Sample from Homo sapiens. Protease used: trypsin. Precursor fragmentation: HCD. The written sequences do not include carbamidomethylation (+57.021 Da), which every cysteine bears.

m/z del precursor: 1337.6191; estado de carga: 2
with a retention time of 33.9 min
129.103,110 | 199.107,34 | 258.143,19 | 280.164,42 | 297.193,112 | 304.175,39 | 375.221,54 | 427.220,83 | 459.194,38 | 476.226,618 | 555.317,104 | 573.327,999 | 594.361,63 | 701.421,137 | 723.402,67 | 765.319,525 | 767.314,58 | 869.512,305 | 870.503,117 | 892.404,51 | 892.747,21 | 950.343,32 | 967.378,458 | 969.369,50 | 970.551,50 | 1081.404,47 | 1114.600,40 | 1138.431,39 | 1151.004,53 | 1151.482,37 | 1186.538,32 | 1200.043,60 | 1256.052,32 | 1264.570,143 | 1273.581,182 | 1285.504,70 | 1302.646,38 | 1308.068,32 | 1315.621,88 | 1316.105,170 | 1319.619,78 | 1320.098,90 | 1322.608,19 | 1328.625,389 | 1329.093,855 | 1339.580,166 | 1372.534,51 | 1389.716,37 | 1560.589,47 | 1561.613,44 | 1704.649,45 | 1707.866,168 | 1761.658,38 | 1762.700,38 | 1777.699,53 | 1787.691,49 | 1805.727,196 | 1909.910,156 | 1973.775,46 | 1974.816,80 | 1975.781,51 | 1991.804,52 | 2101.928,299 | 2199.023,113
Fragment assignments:
375.221  y3
573.327  y5
701.421  y6
869.512  y8
970.551  y9
1114.600  y11
1389.716  y14
1707.866  y17
1909.910  y19
2199.023  y22
304.175  b2
476.226  b4
765.319  b7
967.378  b9
1081.404  b10
1138.431  b11
1285.504  b12
1372.534  b13
1560.589  b15
1704.649  b17
1805.727  b18
1973.775  b20
2101.928  b21
1200.043  b24^2+
1264.570  b25^2+
129.103  y1-H2O
258.143  y2-H2O
555.317  y5-H2O
459.194  b4-NH3
950.343  b9-NH3
1787.691  b18-H2O
1256.052  b25-NH3^2+
1328.625  precursor-H2O^2+
1329.093  precursor-NH3^2+
199.107  int(TP)
297.193  int(PAK)
427.220  int(PTVE)
594.361  int(PAKPTV)
Suggested sequence: RFGDSSDSDNGFSSTGSTPAKPTVEK [0.99]
Formula: C111H172N32O45
Monoisotopic mass: 2673.2154 Da
Error: +3.1 ppm
Precursor neutral mass: 2673.224 Da
Stretches of unproven order: R1-F2, G3-D4, S5-D7, S8-D9, S14-T15, G16-S17, P19-A20, P22-T23